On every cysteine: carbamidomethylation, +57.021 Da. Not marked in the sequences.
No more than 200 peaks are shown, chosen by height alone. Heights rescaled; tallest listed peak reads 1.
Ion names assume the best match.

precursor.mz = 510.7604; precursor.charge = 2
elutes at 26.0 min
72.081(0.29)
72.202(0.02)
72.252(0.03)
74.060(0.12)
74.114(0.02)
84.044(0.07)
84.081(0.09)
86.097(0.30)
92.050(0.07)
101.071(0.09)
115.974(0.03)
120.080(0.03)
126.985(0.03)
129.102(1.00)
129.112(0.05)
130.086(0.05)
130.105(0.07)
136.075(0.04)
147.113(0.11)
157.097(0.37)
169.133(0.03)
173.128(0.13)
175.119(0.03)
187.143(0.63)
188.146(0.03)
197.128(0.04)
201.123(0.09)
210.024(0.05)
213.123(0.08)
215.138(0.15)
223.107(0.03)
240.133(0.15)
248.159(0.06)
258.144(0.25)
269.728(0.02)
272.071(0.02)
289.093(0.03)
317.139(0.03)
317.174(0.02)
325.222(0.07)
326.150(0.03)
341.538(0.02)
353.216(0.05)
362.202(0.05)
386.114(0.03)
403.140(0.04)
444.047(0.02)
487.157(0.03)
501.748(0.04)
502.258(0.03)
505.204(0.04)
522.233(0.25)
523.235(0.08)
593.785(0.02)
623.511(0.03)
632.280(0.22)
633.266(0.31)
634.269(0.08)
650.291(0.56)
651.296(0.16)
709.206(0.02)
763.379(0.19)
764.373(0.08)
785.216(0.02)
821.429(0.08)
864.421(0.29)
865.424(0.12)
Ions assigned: 147.113 y1; 248.159 y2; 362.202 y3; 522.233 y4; 650.291 y5; 763.379 y6; 864.421 y7; 157.097 b2; 258.144 b3; 130.086 y1-NH3; 505.204 y4-NH3; 632.280 y5-H2O; 633.266 y5-NH3; 317.139 y5-NH3(2+); 240.133 b3-H2O; 353.216 b4-H2O; 129.102 a2; 173.128 int(VT-CO); 187.143 int(TI-CO); 197.128 int(TI-H2O); 201.123 int(VT); 215.138 int(TI); 289.093 int(QC); 403.140 int(QCN); 72.081 immonium V; 74.060 immonium T; 84.044 immonium Q-NH3; 84.081 immonium K-NH3; 86.097 immonium L/I; 101.071 immonium Q; 130.105 a2 13C; 188.146 int(TI-CO) 13C; 523.235 y4 13C; 634.269 y5-NH3 13C; 651.296 y5 13C; 865.424 y7 13C
Potential peptides:
- GVTIQCNTK (prob. 0.99)
Precursor mass error: -0.7 ppm
Matched intensity: 86%
Stretches of unproven order: G1-V2

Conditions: Digest: trypsin. Data were collected with HCD fragmentation on Q Exactive.